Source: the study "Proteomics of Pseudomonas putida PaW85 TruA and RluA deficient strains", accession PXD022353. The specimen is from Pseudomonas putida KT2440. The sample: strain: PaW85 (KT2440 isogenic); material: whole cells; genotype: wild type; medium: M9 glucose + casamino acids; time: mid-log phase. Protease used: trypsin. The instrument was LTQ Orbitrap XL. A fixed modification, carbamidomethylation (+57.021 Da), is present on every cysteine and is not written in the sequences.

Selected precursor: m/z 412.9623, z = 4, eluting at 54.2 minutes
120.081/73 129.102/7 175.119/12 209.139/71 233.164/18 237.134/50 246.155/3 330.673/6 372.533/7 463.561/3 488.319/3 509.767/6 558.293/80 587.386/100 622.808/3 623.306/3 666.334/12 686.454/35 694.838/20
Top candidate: LFGSEPTKEEREAR
Estimated confidence: 0.99
Modified residues: none
Molecular formula: C70H113N21O25
Bond coverage: 8 of 13
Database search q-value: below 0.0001
Measured neutral mass: 1647.820 Da
Peak assignments: 120.081 imm F | 175.119 y1 | 233.164 a2 | 246.155 y2 | 330.673 y5(2+) | 372.533 y9(3+) | 463.561 y12(3+) | 509.767 y8(2+) | 558.293 y9(2+) | 622.808 y10(2+) | 623.306 y10(2+) 13C | 666.334 y11(2+) | 694.838 y12(2+)